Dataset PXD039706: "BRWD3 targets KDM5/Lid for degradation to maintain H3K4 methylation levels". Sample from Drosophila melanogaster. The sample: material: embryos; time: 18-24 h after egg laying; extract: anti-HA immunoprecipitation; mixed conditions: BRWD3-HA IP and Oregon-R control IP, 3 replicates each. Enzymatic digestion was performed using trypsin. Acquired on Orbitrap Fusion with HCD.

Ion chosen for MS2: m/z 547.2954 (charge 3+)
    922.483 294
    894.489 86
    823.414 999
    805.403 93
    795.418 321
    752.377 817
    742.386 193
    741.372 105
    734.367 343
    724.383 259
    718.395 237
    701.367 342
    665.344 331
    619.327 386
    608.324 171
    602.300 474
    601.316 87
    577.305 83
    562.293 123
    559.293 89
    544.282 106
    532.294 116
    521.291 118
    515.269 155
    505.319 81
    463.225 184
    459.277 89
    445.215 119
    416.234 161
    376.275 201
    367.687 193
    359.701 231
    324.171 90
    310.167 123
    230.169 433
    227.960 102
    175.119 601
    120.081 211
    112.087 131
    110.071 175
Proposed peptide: (+229.16)-GFSSGSAVVSGGSRR
Posterior probability: 99%
Mods: a TMT 6/10/11-plex tag on the N-terminus | Theoretical neutral mass: 1638.8641 Da | Explained intensity: 78% | Cleavages seen: 9 of 14 | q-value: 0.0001 | Residues whose order the peaks leave open: G1-S3, G11-R14
Peak identities:
175.119	y1
532.294	y5
619.327	y6
310.167	y6++
718.395	y7
359.701	y7++
521.291	b3
608.324	b4
665.344	b5
752.377	b6
823.414	b7
922.483	b8
515.269	y5-NH3
601.316	y6-H2O
602.300	y6-NH3
701.367	y7-NH3
734.367	b6-H2O
805.403	b7-H2O
724.383	b14-H2O++
795.418	a7
894.489	a8
112.087	imm R-NH3
120.081	imm F
230.169	cleaved tag